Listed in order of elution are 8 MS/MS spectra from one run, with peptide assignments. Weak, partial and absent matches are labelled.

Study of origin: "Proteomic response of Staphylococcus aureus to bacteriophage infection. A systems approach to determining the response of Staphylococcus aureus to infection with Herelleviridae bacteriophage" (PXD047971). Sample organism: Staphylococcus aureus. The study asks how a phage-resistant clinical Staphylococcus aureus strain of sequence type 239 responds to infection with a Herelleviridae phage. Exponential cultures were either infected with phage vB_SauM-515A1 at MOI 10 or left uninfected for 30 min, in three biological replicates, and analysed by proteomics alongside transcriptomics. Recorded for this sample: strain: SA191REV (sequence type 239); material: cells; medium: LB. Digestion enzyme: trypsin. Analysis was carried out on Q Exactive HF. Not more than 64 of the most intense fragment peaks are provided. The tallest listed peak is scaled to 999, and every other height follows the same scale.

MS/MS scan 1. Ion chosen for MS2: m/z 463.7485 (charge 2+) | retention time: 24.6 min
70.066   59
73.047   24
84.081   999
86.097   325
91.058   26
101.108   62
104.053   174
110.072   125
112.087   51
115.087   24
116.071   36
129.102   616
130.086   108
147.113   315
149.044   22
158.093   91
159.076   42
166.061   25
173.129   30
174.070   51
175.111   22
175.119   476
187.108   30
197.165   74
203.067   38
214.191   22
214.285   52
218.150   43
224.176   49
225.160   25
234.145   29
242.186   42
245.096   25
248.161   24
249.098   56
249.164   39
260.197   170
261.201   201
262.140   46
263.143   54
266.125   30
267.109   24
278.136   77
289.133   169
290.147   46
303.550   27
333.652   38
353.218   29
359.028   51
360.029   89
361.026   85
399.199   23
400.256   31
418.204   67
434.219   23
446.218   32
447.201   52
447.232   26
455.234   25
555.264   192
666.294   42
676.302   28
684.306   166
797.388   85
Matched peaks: 84.08 [immonium K-NH3]; 86.10 [immonium L/I]; 101.11 [a1]; 110.07 [immonium H]; 112.09 [immonium R-NH3]; 158.09 [y1-NH3]; 175.12 [y1]; 214.19 [a2]; 224.18 [b2-H2O]; 225.16 [b2-NH3]; 242.19 [b2]; 278.14 [y4(2+)]; 290.15 [y2]; 333.65 [y5-H2O(2+)]; 353.22 [b3-H2O]; 399.20 [y6(2+)]; 418.20 [y3]; 555.26 [y4]; 666.29 [y5-H2O]; 684.31 [y5]; 797.39 [y6]
Candidate peptides:
1. KLEHQDR picked at isotope +1 (99%)
Calculated mass: 924.4777 Da

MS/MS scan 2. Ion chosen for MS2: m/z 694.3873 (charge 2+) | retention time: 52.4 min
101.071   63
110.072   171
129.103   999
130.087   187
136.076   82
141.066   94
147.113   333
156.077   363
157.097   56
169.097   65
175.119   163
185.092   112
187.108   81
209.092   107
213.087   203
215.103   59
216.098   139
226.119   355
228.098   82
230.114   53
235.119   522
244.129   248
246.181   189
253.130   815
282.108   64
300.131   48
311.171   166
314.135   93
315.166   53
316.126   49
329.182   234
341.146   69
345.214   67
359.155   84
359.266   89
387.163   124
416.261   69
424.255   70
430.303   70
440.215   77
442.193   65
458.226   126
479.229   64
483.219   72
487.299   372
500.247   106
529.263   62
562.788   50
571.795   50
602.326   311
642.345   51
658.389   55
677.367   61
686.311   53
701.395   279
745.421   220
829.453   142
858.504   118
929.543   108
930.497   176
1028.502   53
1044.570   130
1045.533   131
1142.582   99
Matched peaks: 129.10 [y1-H2O]; 130.09 [y1-NH3]; 147.11 [y1]; 187.11 [a2]; 215.10 [b2]; 246.18 [y2]; 300.13 [NNA internal]; 315.17 [KDA internal]; 316.13 [SNN internal]; 359.16 [DKD internal]; 359.27 [y3]; 387.16 [SNNA internal]; 430.30 [y4]; 440.22 [b4-H2O]; 458.23 [b4]; 529.26 [b5]; 562.79 [b11-NH3(2+)]; 642.35 [b6]; 658.39 [y6]; 745.42 [y7]; 858.50 [y8]; 929.54 [y9]; 1028.50 [b10]; 1044.57 [y10]
Candidate peptides:
1. VDKDALSNNALVK picked at isotope +1 (99%)
Calculated mass: 1385.7514 Da

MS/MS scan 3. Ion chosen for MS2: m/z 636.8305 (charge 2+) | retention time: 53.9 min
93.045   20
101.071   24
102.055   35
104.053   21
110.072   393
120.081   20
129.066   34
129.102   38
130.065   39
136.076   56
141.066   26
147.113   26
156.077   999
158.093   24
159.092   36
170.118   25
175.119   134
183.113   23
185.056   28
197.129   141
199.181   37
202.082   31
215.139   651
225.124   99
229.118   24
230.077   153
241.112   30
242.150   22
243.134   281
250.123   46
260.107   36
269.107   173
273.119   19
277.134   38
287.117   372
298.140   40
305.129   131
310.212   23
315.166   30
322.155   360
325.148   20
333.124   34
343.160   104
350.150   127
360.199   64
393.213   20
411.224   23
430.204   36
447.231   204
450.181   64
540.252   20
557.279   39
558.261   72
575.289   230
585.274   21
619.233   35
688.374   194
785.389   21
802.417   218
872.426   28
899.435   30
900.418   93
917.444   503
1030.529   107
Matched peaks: 101.07 [immonium Q]; 102.06 [a1]; 158.09 [y1-NH3]; 175.12 [y1]; 202.08 [N(+0.98)N-CO internal]; 215.14 [a2]; 225.12 [b2-H2O]; 229.12 [IN(+0.98) internal]; 230.08 [N(+0.98)N internal]; 242.15 [IQ internal]; 243.13 [b2]; 273.12 [QSG internal]; 343.16 [IN(+0.98)N internal]; 360.20 [y3]; 430.20 [y4-NH3]; 447.23 [y4]; 557.28 [y5-H2O]; 558.26 [y5-NH3]; 575.29 [y5]; 688.37 [y6]; 785.39 [y7-NH3]; 802.42 [y7]; 899.44 [y8-H2O]; 900.42 [y8-NH3]; 917.44 [y8]; 1030.53 [y9]
Candidate peptides:
1. ELIN(+0.98)NIQSGQR (99%)
Calculated mass: 1271.6470 Da

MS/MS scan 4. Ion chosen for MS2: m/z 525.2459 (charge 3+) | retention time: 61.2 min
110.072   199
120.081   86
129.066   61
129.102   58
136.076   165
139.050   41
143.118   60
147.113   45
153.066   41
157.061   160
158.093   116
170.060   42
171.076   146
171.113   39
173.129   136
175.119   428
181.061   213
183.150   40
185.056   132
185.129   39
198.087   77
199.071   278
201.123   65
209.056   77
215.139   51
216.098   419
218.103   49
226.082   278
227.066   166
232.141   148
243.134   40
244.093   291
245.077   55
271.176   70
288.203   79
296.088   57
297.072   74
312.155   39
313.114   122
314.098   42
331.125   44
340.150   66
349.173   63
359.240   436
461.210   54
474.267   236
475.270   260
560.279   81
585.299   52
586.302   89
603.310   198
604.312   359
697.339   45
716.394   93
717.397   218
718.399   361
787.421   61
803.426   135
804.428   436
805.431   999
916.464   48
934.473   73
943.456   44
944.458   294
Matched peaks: 110.07 [immonium H]; 136.08 [immonium Y]; 158.09 [y1-NH3]; 175.12 [y1]; 216.10 [a2]; 226.08 [b2-H2O]; 227.07 [b2-NH3]; 232.14 [y2]; 244.09 [b2]; 349.17 [y6(2+)]; 461.21 [y4]; 560.28 [y5]; 697.34 [y6]
Candidate peptides:
1. QDEIYDIHVNN(+0.98)GR (90%)
2. QDEIYDIHVN(+0.98)NGR (5%)
The site of the modification is ambiguous.
Calculated mass: 1572.7168 Da

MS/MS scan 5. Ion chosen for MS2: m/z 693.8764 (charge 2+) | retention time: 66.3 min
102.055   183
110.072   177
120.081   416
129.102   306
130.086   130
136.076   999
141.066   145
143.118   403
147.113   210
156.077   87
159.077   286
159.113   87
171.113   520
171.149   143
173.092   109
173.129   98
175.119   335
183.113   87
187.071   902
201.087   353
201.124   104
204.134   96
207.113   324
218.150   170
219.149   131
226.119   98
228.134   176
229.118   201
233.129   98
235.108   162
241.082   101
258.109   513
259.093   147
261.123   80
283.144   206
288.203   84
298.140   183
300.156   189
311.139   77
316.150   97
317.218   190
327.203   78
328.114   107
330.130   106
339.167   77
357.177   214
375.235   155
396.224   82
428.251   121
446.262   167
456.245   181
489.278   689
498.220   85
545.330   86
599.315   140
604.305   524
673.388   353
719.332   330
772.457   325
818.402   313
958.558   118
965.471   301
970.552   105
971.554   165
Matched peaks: 102.06 [immonium E]; 129.10 [y1-H2O]; 130.09 [y1-NH3]; 143.12 [a2]; 147.11 [y1]; 171.11 [b2]; 201.12 [y2-NH3]; 218.15 [y2]; 228.13 [VGA internal]; 298.14 [ESV-H2O internal]; 300.16 [b3]; 316.15 [ESV internal]; 317.22 [y3]; 327.20 [VVGA internal]; 330.13 [AEE internal]; 357.18 [GAVE internal]; 428.25 [y4-H2O]; 446.26 [y4]; 498.22 [b5-H2O]; 545.33 [y5]; 673.39 [y7]; 772.46 [y8]; 958.56 [y10]
Candidate peptides:
1. VAEESVVGAVEVAK (99%)
Calculated mass: 1385.7402 Da

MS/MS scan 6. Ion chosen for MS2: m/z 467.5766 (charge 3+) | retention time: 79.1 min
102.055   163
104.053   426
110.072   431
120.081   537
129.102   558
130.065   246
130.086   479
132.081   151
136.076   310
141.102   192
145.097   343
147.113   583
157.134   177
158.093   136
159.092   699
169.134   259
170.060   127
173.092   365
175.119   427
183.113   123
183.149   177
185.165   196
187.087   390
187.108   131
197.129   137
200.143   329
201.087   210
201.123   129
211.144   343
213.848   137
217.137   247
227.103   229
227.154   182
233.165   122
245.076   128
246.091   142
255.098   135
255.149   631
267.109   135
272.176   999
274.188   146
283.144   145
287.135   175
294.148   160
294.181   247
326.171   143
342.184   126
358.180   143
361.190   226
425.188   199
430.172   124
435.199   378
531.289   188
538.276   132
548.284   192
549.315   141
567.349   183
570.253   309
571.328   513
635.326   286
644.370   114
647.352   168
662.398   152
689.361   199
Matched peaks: 102.06 [immonium E]; 104.05 [immonium M]; 120.08 [immonium F]; 129.10 [y1-H2O]; 130.09 [y1-NH3]; 136.08 [immonium Y]; 147.11 [y1]; 294.18 [y2]; 567.35 [b5]
Candidate peptides:
1. KPVELMMNYFK picked at isotope +1 (50%)

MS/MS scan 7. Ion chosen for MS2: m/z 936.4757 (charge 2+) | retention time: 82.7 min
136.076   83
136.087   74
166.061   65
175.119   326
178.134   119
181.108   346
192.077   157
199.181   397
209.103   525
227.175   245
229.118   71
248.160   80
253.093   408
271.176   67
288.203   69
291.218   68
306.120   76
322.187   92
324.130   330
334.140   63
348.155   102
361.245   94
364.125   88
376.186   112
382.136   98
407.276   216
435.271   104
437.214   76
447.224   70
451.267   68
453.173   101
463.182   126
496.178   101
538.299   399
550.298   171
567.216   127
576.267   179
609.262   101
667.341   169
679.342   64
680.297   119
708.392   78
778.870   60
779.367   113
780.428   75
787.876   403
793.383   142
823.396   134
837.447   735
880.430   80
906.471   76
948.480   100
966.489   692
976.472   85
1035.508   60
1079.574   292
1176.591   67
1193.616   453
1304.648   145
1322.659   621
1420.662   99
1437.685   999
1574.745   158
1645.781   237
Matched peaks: 136.08 [immonium Y]; 175.12 [y1]; 181.11 [AH-CO internal]; 199.18 [a2]; 209.10 [AH internal]; 227.18 [b2]; 253.09 [HD internal]; 271.18 [y2-NH3]; 288.20 [y2]; 322.19 [IAH internal]; 324.13 [AHD internal]; 364.13 [HDE-H2O internal]; 382.14 [HDE internal]; 407.28 [a4]; 435.27 [b4]; 437.21 [IAHD internal]; 451.27 [y3]; 453.17 [AHDE internal]; 496.18 [HDEN internal]; 538.30 [y4]; 550.30 [b5]; 667.34 [y5]; 679.34 [b6]; 778.87 [y13-H2O(2+)]; 779.37 [y13-NH3(2+)]; 780.43 [y6]; 787.88 [y13(2+)]; 793.38 [b7]; 823.40 [y14(2+)]; 837.45 [y7]; 906.47 [b8]; 948.48 [y8-H2O]; 966.49 [y8]; 1035.51 [b9]; 1079.57 [y9]; 1176.59 [y10-NH3]; 1193.62 [y10]; 1304.65 [y11-H2O]; 1322.66 [y11]; 1420.66 [y12-NH3]; 1437.69 [y12]; 1574.75 [y13]; 1645.78 [y14]
Candidate peptides:
1. IIAHDENIEGLESYLR (99%)
Calculated mass: 1870.9425 Da

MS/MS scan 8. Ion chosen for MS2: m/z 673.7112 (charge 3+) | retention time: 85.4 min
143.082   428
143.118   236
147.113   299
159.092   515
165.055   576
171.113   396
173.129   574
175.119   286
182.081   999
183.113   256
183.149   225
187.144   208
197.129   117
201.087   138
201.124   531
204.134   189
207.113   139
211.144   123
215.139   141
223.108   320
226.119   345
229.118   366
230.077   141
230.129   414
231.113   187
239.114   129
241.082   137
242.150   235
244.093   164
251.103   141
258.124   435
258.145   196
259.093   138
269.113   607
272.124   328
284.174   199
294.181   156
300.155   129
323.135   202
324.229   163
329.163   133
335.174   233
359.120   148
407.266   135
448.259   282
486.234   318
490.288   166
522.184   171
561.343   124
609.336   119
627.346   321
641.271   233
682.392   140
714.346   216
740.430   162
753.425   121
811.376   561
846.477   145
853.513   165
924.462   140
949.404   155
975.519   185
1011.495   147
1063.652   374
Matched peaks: 147.11 [y1]; 258.12 [b2-H2O]; 258.15 [y2-H2O]; 324.23 [PIL internal]; 486.23 [b4-H2O]; 490.29 [y4]; 609.34 [y5-H2O]; 627.35 [y5]; 714.35 [b6]; 740.43 [y6]; 853.51 [y7]; 1063.65 [y9]
Candidate peptides:
1. QFLDLD(-18.01)NKPILIHTLEK (40%)
2. QFLD(-18.01)LDNKPILIHTLEK (30%)
3. QFLD(-18.01)IDNKPILIHTIEK (15%)